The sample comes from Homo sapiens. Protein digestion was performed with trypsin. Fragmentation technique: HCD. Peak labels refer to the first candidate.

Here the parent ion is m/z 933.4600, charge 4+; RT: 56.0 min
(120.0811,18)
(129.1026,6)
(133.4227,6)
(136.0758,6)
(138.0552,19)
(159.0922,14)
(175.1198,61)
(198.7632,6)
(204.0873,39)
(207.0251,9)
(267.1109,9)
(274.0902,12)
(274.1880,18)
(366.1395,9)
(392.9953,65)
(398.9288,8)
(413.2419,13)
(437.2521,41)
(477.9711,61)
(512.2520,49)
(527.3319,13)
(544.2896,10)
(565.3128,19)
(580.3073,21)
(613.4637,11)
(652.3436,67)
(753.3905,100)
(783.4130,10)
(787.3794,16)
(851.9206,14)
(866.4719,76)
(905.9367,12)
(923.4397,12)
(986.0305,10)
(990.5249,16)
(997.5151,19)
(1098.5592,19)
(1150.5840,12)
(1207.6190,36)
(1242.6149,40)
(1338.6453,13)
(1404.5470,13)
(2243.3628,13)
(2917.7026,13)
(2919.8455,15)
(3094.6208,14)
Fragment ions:
m/z 175.1198: y1 +R
m/z 274.1880: y2 +V
m/z 437.2521: y3 +Y
m/z 565.3128: y4 +Q
m/z 652.3436: y5 +S
m/z 753.3905: y6 +T
m/z 866.4719: y7 +L
m/z 997.5151: y8 +M
m/z 1098.5592: y9 +T
m/z 1242.6149: y11 +GS
m/z 267.1109: b2 +EH
m/z 580.3073: b5 +SLI
m/z 787.3794: b21+++
m/z 512.2520: int PLWD
m/z 120.0811: immonium F
m/z 136.0758: immonium Y
m/z 159.0922: immonium W
Possible sequences:
  EHSLIKPYQGVGSSSMPLWDFQGSTMLTSQYVR selected as M+1	fairly confident
Modified residues: none
Calculated mass: 3728.7967 Da
Intensity explained: 55%
Cleavages seen: 13 of 32
Protein's organism: Homo sapiens
Observed mass: 3729.811 Da (M+1 peak)